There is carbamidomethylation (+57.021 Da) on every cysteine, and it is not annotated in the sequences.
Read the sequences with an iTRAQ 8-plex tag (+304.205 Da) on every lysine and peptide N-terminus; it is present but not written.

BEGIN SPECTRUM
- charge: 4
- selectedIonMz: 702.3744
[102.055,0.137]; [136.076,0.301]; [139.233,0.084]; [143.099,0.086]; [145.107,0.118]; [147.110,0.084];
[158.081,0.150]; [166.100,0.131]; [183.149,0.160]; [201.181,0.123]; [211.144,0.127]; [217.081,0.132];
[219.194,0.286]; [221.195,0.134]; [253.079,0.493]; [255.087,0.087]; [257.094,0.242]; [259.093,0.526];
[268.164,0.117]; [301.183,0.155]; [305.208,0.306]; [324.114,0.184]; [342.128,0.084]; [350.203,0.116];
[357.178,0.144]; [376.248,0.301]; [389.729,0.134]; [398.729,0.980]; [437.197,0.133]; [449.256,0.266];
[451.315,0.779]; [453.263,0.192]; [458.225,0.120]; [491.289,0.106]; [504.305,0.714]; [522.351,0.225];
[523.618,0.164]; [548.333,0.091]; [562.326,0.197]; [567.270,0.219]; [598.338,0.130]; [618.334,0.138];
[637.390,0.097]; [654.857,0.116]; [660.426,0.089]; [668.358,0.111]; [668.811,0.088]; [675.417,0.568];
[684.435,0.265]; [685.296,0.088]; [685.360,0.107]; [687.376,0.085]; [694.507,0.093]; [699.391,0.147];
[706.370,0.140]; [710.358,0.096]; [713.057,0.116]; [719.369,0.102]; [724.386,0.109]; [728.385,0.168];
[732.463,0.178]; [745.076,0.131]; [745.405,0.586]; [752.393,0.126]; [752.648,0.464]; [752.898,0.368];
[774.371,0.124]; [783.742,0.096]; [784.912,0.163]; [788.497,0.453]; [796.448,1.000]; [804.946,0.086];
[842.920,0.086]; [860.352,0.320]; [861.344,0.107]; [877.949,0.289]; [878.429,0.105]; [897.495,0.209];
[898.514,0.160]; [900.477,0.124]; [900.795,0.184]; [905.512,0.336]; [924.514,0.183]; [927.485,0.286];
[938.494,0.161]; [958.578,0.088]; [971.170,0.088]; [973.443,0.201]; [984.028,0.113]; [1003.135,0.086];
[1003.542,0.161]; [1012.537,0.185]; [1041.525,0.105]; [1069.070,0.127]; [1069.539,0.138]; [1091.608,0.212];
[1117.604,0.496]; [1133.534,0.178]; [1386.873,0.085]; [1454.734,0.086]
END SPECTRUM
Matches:
1. WALLSTDFSEVGGELTPTM(ox)K, probability 99%
Chemical formula: C112[13C]14H200N28[15N]2O39S; Precursor mass error: -1.3 ppm; Share of listed intensity explained: 29%; Cleavages seen: 11 of 19; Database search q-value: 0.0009; Source protein: Long-chain acyl-CoA synthetase 4 (U5TS58); Protein positions: 625-644; Species: Phaeodactylum tricornutum; Order taken from the database: S5-D7, S9-E10, V11-L15, T18-M19
What each peak is: y1 at 451.32, y3 at 699.39, y3^2 at 350.20, y4 at 796.45, y4^2 at 398.73, y5 at 897.50, y5^2 at 449.26, y12^2 at 784.91, b1 at 491.29, b2 at 562.33, b3 at 675.42, b4 at 788.50, b7 at 1091.61, b10 at 1454.73, y4-H2O^2 at 389.73, y9-H2O^2 at 618.33, y10-NH3^2 at 668.36, b6-H2O at 958.58, int GGEL at 357.18, immonium E at 102.06

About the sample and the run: The specimen is from Phaeodactylum tricornutum. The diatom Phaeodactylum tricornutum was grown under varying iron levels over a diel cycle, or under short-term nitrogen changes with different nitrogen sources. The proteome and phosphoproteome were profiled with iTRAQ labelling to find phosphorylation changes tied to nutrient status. Experimental condition: material: cells. Digestion: trypsin. Instrument of acquisition: LTQ Orbitrap Velos.